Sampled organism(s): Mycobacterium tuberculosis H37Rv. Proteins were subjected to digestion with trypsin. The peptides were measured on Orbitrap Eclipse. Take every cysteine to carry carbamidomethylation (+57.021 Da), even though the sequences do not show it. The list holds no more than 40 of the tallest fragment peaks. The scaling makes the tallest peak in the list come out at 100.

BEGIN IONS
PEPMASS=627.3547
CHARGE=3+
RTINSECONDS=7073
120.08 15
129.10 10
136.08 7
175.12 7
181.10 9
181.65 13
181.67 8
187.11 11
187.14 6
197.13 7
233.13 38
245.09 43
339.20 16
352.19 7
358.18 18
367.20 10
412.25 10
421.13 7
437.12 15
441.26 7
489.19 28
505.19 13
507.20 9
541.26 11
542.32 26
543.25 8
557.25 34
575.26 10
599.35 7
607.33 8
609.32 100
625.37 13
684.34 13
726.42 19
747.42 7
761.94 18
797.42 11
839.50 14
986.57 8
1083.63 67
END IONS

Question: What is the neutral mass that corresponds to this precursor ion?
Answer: 1879.042 Da, calculated as (m/z − 1.00728) × 3.

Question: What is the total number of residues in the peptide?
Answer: Its length is 17 residues.

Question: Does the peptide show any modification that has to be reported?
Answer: Yes, oxidation on M2.

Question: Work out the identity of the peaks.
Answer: immonium F 120.08, y1 175.12, b2-CH4SO 181.10, b2 245.09, int AGLP 339.20, b3 358.18, y9²⁺ 542.32, y5 625.37, b7 684.34, y6 726.42, y14²⁺ 761.94, b8 797.42, y7 839.50, y8 986.57, y9 1083.63

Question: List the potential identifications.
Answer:
1. PM(+15.99)LPTAGLPFLTHLLSR | 98%